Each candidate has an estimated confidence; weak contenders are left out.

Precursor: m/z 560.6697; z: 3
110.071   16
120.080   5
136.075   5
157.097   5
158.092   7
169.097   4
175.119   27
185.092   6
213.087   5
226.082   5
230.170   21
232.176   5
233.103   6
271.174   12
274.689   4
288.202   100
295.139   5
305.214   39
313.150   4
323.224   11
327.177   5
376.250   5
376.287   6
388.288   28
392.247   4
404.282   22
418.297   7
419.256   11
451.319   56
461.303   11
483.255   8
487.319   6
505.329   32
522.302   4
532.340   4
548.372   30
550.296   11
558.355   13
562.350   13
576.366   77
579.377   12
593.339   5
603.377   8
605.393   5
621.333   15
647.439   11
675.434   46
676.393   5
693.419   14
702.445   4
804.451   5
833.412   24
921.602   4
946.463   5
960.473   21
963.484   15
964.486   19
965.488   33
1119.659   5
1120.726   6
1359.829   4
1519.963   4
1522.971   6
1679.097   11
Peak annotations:
m/z 451.319: y1 +K(tmtpro)
m/z 579.377: y2 +Q
m/z 693.419: y3 +N
m/z 404.282: b1 +(tmtpro)-V
m/z 505.329: b2 +T
m/z 576.366: b3 +A
m/z 675.434: b4 +V
m/z 562.350: y2-NH3
m/z 676.393: y3-NH3
m/z 804.451: y4-NH3
m/z 487.319: b2-H2O
m/z 558.355: b3-H2O
m/z 376.287: a1
m/z 548.372: a3
m/z 647.439: a4
m/z 295.139: int. PSQ-H2O
m/z 313.150: int. PSQ
m/z 305.214: tag ion
Putative peptide: (tmtpro)-VTAVPSQNQK(tmtpro) (secure)
Elemental formula: C61[13C]14H128N16[15N]4O22; Theoretical neutral mass: 1678.9863 Da; Explained intensity: 43%; Bond coverage: 7 of 9; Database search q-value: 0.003; Organism: Mus musculus; Neutral mass: 1678.987 Da

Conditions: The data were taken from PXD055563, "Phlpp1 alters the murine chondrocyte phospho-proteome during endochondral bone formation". This sample is of Mus musculus origin. Conditions of this sample: material: chondrocytes; extract: total protein (unenriched); fraction: 11. Proteolysis was carried out with trypsin. These spectra were measured on Orbitrap Fusion Lumos.